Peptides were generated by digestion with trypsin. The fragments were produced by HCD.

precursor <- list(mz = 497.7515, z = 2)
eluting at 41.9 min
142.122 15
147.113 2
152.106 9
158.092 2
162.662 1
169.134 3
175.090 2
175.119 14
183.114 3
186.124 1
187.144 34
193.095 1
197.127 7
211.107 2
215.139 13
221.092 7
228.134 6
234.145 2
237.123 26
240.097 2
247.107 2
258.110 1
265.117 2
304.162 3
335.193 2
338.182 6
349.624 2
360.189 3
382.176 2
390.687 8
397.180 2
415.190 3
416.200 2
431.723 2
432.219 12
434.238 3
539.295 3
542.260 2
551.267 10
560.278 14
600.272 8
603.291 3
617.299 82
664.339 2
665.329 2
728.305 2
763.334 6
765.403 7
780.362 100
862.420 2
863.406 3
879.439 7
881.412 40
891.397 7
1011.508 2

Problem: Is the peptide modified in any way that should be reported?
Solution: No modifications to list.

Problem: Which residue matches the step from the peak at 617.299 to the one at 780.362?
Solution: They sit 163.063 apart, and that matches tyrosine (Y) (residue mass 163.063).

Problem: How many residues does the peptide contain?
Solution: 8 amino acid residues.

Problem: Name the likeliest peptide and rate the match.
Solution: LTYGQQER
How sure: very strong

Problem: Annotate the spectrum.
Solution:
780.36	y6
617.30	y5
881.41	y7
187.14	a2
237.12	TY-CO internal
175.12	y1
560.28	y4
215.14	b2
432.22	y3
600.27	y5-NH3
390.69	y6^2
197.13	b2-H2O
221.09	YG internal
763.33	y6-NH3
863.41	y7-H2O
360.19	b3-H2O
304.16	y2
415.19	y3-NH3
265.12	TY internal
158.09	y1-NH3
240.10	QE-H2O internal
247.11	TY-H2O internal
382.18	y6-NH3^2
258.11	QE internal
193.10	YG-CO internal